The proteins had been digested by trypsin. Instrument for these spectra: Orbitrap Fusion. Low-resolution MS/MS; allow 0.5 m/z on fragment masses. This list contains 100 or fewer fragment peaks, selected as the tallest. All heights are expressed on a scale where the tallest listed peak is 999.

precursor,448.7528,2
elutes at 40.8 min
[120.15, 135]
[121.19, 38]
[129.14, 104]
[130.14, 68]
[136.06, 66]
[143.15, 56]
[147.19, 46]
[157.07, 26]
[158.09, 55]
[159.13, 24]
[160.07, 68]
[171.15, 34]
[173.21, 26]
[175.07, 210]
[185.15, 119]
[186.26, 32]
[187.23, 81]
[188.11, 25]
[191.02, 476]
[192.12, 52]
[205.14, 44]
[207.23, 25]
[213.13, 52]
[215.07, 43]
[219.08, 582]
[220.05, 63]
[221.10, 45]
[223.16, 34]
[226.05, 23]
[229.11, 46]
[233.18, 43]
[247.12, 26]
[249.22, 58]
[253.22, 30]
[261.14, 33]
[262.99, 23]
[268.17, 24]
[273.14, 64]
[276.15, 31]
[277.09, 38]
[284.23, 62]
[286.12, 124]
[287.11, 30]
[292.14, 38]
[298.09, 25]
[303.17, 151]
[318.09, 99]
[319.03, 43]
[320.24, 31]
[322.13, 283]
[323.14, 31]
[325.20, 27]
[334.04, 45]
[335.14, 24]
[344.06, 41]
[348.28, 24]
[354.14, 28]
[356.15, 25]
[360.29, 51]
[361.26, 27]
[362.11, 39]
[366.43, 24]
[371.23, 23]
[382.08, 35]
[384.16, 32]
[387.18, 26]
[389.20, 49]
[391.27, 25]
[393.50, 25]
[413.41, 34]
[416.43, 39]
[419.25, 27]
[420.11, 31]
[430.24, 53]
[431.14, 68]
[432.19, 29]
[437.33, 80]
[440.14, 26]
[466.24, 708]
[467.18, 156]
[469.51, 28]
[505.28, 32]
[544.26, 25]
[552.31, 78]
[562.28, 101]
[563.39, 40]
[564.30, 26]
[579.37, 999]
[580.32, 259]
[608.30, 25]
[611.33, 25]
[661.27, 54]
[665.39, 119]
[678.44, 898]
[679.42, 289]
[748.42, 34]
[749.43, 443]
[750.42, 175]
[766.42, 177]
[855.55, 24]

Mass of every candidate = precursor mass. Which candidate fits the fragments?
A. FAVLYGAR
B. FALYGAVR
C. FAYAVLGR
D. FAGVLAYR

Which one? A, FAVLYGAR.

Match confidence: very strong
Ion assignments: 579.37 y5 | 678.44 y6 | 466.24 y4 | 219.08 b2 | 191.02 a2 | 749.43 y7 | 679.42 y6 iso1 | 580.32 y5 iso1 | 175.07 y1 | 750.42 y7 iso1 | 467.18 y4 iso1 | 303.17 y3 | 286.12 y3-NH3 | 562.28 y5-NH3 | 318.09 b3 | 136.06 imm(Y) | 158.09 y1-NH3 | 229.11 y2-NH3 | 563.39 y5-NH3 iso1 | 157.07 y1-H2O